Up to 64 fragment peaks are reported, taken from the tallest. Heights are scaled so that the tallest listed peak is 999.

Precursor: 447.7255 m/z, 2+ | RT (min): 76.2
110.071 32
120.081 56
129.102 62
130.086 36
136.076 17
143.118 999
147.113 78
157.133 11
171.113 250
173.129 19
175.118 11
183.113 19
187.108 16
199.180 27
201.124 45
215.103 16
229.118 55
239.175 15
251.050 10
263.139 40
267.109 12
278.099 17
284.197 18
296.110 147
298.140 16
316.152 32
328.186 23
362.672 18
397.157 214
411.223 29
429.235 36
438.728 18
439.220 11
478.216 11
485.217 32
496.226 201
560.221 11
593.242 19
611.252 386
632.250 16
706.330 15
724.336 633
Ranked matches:
- GLLDVTC(mmts)K, 99%
Modified residues: methylthio (MMTS) blocking on C7
Elemental formula: C37H67N9O12S2
Calculated mass: 893.4351 Da
Precursor neutral mass: 893.436 Da
Fragment assignments: 129.102: y1-H2O | 130.086: y1-NH3 | 143.118: a2 | 147.113: y1 | 171.113: b2 | 173.129: int VT-CO | 183.113: int VT-H2O | 187.108: int DV-CO | 201.124: int VT | 215.103: int DV | 229.118: int LD | 251.050: int TC(mmts) | 278.099: y2-H2O | 284.197: b3 | 296.110: y2 | 298.140: int DVT-H2O | 316.152: int DVT | 328.186: int LDV | 362.672: y6++ | 397.157: y3 | 429.235: int LDVT | 478.216: y4-H2O | 496.226: y4 | 593.242: y5-H2O | 611.252: y5 | 706.330: y6-H2O | 724.336: y6

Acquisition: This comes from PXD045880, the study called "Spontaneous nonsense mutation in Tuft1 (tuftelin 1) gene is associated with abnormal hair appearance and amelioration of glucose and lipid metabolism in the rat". Material from Rattus norvegicus was analysed. Recorded for this sample: strain: BXH6 recombinant inbred; material: liver; genotype: wild type. Cleaved with trypsin. Mass spectrometer: Orbitrap Exploris 480. Fragmentation method: HCD.